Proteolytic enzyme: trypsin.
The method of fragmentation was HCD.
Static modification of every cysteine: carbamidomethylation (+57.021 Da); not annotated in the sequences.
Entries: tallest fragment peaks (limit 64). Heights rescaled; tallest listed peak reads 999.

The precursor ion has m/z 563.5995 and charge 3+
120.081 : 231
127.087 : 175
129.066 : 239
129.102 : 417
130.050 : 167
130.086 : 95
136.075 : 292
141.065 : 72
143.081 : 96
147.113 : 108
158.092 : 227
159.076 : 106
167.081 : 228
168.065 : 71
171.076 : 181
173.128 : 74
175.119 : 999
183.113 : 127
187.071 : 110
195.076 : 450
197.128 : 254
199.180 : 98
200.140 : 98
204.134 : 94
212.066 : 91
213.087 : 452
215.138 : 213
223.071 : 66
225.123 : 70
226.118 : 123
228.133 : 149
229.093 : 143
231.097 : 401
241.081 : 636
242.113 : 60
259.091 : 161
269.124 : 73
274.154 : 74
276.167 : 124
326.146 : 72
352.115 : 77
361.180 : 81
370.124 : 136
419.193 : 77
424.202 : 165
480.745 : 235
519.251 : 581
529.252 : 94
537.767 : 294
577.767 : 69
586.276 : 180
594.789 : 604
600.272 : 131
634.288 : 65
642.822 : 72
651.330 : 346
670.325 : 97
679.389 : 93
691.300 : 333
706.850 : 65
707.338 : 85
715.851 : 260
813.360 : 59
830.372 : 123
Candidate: EEELNNLRGDGTGER
Chance of being right: 0.99
Lower-ranked matches: nothing close
Precursor error: +0.3 ppm | Intensity explained: 55% | Bond coverage: 10 of 14 | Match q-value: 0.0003 | Neutral mass: 1687.777 Da | Order not fixed by the main ion series: G9-D10, G11-T12, G13-E14
Annotation: [(141.065, "int(GT-H2O)"), (158.092, "y1-NH3"), (159.076, "int(GT)"), (175.119, "y1"), (187.071, "int(GE)"), (200.140, "int(LN-CO)"), (228.133, "int(LN)"), (229.093, "int(NN)"), (231.097, "a2"), (241.081, "b2-H2O"), (259.091, "b2"), (361.180, "y3"), (370.124, "b3-H2O"), (424.202, "y8^2"), (480.745, "y9^2"), (519.251, "y5"), (529.252, "y10-NH3^2"), (537.767, "y10^2"), (586.276, "y11-NH3^2"), (594.789, "y11^2"), (642.822, "y12-NH3^2"), (651.330, "y12^2"), (691.300, "y7"), (706.850, "y13-H2O^2"), (707.338, "y13-NH3^2"), (715.851, "y13^2"), (830.372, "y8-NH3")]